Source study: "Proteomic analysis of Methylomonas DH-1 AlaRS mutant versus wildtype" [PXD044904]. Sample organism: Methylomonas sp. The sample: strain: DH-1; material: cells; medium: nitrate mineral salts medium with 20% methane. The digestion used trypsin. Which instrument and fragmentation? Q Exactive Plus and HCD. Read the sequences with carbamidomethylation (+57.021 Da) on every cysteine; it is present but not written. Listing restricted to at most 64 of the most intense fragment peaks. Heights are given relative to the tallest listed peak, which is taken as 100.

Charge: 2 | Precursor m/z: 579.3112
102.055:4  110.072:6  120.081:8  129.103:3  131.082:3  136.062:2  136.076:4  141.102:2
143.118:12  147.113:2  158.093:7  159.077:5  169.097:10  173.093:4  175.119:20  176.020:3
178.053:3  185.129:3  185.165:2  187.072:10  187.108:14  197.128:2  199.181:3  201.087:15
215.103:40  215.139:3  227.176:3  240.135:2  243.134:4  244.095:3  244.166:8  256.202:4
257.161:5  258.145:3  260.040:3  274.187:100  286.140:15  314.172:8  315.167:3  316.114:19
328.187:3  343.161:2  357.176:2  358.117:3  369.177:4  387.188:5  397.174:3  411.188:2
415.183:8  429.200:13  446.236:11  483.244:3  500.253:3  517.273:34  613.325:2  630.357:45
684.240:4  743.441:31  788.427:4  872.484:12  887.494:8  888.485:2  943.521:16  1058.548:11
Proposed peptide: VDAELLAGDVR
Estimated confidence: secure, 99%
Lower-ranked matches: none
Molecular formula: C49H84N14O18
Mass error: -0.8 ppm
Matched intensity: 80%
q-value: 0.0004
Annotated peaks:
mz,ion
175.119,y1+
274.187,y2+
446.236,y4+
517.273,y5+
630.357,y6+
743.441,y7+
872.484,y8+
943.521,y9+
1058.548,y10+
215.103,b2+
286.140,b3+
415.183,b4+
158.093,y1-NH3+
257.161,y2-NH3+
613.325,y6-NH3+
397.174,b4-H2O+
187.108,a2+
258.145,a3+
387.188,a4+
159.077,internal DA-CO
173.093,internal AE-CO
185.129,internal LA
187.072,internal DA
199.181,internal LL-CO
201.087,internal AE
215.139,internal EL-CO
227.176,internal LL
243.134,internal EL
244.095,internal AGD
314.172,internal AEL
316.114,internal DAE
343.161,internal AGDV
357.176,internal LAGD
429.200,internal DAEL
102.055,imm(E)